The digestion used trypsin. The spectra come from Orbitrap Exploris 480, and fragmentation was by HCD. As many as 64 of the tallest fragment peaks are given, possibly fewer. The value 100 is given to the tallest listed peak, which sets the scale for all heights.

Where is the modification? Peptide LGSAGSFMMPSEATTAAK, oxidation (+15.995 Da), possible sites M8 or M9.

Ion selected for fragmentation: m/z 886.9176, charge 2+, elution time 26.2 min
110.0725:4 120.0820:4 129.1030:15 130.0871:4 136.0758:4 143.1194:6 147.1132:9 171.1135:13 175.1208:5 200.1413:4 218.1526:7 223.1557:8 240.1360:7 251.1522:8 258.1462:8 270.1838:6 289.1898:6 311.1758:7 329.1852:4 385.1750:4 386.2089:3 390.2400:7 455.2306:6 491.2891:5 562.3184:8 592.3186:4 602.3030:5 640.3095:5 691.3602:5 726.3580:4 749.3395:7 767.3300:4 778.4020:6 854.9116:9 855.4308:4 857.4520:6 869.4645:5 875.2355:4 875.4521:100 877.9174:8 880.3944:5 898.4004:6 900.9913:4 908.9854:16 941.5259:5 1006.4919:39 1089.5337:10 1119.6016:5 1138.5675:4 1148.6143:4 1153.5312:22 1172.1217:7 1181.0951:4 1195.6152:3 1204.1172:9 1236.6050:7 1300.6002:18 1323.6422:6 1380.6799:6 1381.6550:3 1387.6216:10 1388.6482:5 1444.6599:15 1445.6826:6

The peptide is LGSAGSFM[Oxidation]MPSEATTAAK; the site is M8. Compatible with b8 at 767.3300 and y10 at 1006.4919: M8. Not compatible: M9.

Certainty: confident
What each peak is: 120.08 (Imm-F); 129.10 (y1-H2O); 130.09 (y1-NH3); 143.12 (a2); 147.11 (y1); 171.11 (b2); 200.14 (y2-H2O); 218.15 (y2); 240.14 (b3-H2O); 258.15 (b3); 289.19 (y3); 311.18 (b4-H2O); 329.19 (b4); 385.18 (int(PSEA)); 386.21 (b5); 390.24 (y4); 455.23 (b6-H2O); 491.29 (y5); 562.32 (y6); 602.30 (b7-H2O); 691.36 (y7); 749.34 (b8-H2O); 767.33 (b8); 778.40 (y8); 857.45 (y9-H2O); 875.45 (y9); 877.92 (precursor-H2O^2); 898.40 (b9); 1006.49 (y10); 1089.53 (y11-CH4SO); 1153.53 (y11); 1236.61 (y12-CH4SO); 1300.60 (y12); 1323.64 (y13-CH4SO); 1387.62 (y13); 1444.66 (y14)